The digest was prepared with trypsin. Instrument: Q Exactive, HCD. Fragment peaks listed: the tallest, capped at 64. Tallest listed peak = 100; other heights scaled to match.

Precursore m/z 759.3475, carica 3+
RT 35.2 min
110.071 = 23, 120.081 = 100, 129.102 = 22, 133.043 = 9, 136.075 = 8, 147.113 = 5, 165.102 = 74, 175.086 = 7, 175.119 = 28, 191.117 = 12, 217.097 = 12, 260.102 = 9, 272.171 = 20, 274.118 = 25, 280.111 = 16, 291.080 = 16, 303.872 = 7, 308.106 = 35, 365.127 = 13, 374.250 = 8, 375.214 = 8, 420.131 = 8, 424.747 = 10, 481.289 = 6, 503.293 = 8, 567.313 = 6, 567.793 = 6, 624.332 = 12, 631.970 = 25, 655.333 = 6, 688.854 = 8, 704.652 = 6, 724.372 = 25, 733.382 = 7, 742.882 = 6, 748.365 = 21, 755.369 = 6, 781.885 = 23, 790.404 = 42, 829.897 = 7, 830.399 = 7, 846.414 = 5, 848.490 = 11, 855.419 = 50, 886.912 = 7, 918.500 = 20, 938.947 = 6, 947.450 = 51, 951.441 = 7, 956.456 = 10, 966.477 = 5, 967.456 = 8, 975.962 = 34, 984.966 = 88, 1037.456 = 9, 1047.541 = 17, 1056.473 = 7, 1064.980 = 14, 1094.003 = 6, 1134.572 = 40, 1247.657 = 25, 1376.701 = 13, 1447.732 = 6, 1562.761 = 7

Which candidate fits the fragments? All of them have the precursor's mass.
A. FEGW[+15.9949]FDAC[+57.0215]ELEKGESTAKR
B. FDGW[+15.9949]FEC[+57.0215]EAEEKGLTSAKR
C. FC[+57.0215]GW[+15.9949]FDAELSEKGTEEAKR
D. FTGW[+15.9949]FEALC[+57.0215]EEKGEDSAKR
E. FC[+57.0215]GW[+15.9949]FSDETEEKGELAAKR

Answer: C (FC[+57.0215]GW[+15.9949]FDAELSEKGTEEAKR).

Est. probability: 0.90
Ions assigned:
- y1, 175.119
- y3, 374.250
- y4, 503.293
- y6, 733.382
- y7, 790.404
- y8, 918.500
- y9, 1047.541
- y10, 1134.572
- y10 2+, 567.793
- y11, 1247.657
- y11 2+, 624.332
- y12, 1376.701
- y12 2+, 688.854
- y13, 1447.732
- y13 2+, 724.372
- y14, 1562.761
- y14 2+, 781.885
- y15 2+, 855.419
- y16 2+, 956.456
- y17 2+, 984.966
- y18 2+, 1064.980
- b2, 308.106
- b3, 365.127
- y15-H2O 2+, 846.414
- y16-H2O 2+, 947.450
- y17-H2O 2+, 975.962
- y18-NH3 2+, 1056.473
- a2, 280.111
- int(GW[+15.9949]), 260.102
- int(C[+57.0215]GW[+15.9949]), 420.131
- imm F, 120.081
- imm C(cam), 133.043